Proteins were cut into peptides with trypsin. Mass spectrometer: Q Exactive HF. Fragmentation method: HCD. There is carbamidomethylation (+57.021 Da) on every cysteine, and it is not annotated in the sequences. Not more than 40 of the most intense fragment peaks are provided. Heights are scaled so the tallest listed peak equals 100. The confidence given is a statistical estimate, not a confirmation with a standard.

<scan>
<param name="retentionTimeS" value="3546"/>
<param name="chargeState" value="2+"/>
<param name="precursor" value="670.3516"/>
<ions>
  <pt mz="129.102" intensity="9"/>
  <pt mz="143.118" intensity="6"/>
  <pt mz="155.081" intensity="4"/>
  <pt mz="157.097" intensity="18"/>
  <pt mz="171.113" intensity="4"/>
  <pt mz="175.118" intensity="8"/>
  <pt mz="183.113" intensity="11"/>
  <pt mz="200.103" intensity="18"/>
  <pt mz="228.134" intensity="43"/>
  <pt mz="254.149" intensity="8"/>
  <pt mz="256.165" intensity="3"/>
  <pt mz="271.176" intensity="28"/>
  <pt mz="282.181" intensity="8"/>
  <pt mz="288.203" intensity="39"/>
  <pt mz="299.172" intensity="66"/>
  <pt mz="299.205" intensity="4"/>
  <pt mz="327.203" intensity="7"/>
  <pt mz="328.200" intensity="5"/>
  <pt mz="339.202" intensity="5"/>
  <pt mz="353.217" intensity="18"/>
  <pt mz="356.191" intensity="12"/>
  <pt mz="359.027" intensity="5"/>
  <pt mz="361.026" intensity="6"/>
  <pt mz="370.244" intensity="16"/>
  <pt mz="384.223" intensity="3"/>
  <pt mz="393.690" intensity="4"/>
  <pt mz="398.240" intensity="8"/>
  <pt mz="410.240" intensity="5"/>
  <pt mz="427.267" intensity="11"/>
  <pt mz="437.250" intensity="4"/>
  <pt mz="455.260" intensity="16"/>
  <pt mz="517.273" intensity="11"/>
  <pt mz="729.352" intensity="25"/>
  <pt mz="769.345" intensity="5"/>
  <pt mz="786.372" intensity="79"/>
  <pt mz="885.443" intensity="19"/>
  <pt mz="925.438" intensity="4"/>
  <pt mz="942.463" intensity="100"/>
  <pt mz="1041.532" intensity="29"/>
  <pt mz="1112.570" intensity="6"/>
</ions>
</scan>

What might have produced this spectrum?
VGAAVGVGPDNDLR (99%)

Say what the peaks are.
129.102 a(2)+, 143.118 int. AV-CO, 155.081 int. GP, 157.097 b(2)+, 171.113 int. AV, 175.118 y(1)+, 200.103 int. GAA, 228.134 b(3)+, 254.149 int. VGP, 256.165 int. VGV, 271.176 y(2)-NH3+, 288.203 y(2)+, 299.172 b(4)+, 327.203 int. AVGV, 370.244 a(5)+, 393.690 y(7)++, 398.240 b(5)+, 427.267 a(6)+, 437.250 b(6)-H2O+, 455.260 b(6)+, 517.273 y(4)+, 729.352 y(6)+, 769.345 y(7)-NH3+, 786.372 y(7)+, 885.443 y(8)+, 925.438 y(9)-NH3+, 942.463 y(9)+, 1041.532 y(10)+, 1112.570 y(11)+

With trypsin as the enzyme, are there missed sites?
No site was missed.

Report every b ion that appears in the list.
b2, b3, b4, b5 and b6.

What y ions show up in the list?
y1, y2, y4, y6, y7, y8, y9, y10 and y11.